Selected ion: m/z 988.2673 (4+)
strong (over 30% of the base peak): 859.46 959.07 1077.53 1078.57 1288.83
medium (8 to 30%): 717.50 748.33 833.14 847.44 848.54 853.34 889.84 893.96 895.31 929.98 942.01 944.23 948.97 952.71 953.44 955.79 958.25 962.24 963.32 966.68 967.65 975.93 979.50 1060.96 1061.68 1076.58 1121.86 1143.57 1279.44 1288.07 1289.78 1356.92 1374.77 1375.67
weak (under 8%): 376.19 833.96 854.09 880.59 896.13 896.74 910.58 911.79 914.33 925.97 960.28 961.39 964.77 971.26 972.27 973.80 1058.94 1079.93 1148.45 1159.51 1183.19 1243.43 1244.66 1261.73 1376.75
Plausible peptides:
* [TMT6plex]-IIYEVDDPSLPNDEGITALHNAVC[Carbamidomethyl]AGHTEIVK[TMT6plex] with an M+1 precursor - 0.65
* [TMT6plex]-IIYEVDDPSLPNDEGITALHN[Deamidated]AVC[Carbamidomethyl]AGHTEIVK[TMT6plex] - 0.15
Either deamidation, or the instrument picked a heavier isotope.
Measured neutral mass: 3949.040 Da (M+1 peak)
Peaks accounted for, taking the likeliest candidate:
376.19 y1
717.50 y4
748.33 b4
833.14 y13++
847.44 b5
859.46 y22+++
925.97 y24+++
958.25 y25+++
966.68 y16-H2O++
975.93 y16++
1060.96 y18++
1077.53 b7
1143.57 b19++
1261.73 b9
1288.07 y22++
1374.77 b10

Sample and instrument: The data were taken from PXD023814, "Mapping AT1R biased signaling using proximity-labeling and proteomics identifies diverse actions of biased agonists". The sample was taken from Homo sapiens. Digestion was done with trypsin. Fragmentation type: CID. Expect fragment mass errors of up to 0.5 m/z.